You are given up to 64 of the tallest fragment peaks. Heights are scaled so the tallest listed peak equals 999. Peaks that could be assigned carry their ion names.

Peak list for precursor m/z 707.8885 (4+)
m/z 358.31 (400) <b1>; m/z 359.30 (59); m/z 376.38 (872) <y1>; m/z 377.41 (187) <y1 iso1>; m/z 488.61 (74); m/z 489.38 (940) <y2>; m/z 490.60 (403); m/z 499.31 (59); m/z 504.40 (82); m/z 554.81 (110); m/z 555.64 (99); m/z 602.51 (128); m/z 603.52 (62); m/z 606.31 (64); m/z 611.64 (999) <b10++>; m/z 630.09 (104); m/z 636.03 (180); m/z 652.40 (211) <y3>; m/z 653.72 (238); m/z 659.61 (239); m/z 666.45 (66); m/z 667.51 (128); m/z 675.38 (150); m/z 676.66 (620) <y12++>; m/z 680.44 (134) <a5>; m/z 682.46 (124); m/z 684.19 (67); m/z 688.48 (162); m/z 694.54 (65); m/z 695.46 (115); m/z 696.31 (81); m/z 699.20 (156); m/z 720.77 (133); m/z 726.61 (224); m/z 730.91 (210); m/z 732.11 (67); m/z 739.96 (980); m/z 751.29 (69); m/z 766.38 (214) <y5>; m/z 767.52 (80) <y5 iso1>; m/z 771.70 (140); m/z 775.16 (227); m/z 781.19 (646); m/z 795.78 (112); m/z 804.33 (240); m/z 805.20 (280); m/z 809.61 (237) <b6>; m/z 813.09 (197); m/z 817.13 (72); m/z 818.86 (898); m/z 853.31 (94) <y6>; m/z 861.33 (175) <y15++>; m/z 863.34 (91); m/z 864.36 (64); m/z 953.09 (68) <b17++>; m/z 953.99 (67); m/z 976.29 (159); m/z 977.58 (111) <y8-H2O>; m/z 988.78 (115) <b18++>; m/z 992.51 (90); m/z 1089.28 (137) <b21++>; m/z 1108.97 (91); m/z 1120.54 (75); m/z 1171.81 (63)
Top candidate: [TMT6plex]-QPGPVTNGQLQQPTTGAASGGYIK[TMT6plex]
Certainty: 0.99
Mods: a TMT 6/10/11-plex tag on the N-terminus and a TMT 6/10/11-plex tag on K24
Cleavages seen: 11 of 23
Source protein: Synaptosomal-associated protein 23 (SNAP23, O00161)
Protein positions: 118-141
Organism: Homo sapiens
Observed mass: 2827.525 Da

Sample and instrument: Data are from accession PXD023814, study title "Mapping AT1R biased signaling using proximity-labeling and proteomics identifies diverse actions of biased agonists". In terms of species, the sample is from Homo sapiens. The study maps proteins near the angiotensin II type 1 receptor (AT1R) after stimulation with six ligands of different bias (full agonist, partial agonist, G protein-biased and beta-arrestin-biased agonists) at 90 s, 10 min and 60 min, using APEX peroxidase proximity labeling in receptor-overexpressing cells. Biotinylated proteins were enriched and quantified by multiplexed TMT proteomics, with four independent experiments per time point. Sample details: material: cells (streptavidin-enriched proximity-labeled proteins); genotype: doxycycline-inducible AT1R-APEX overexpression; extract: biotin-streptavidin enrichment; method: TMT multiplexed labeling, Orbitrap. Cleaved with trypsin. Note that fragmentation was by CID. Low-resolution MS/MS; allow 0.5 m/z on fragment masses.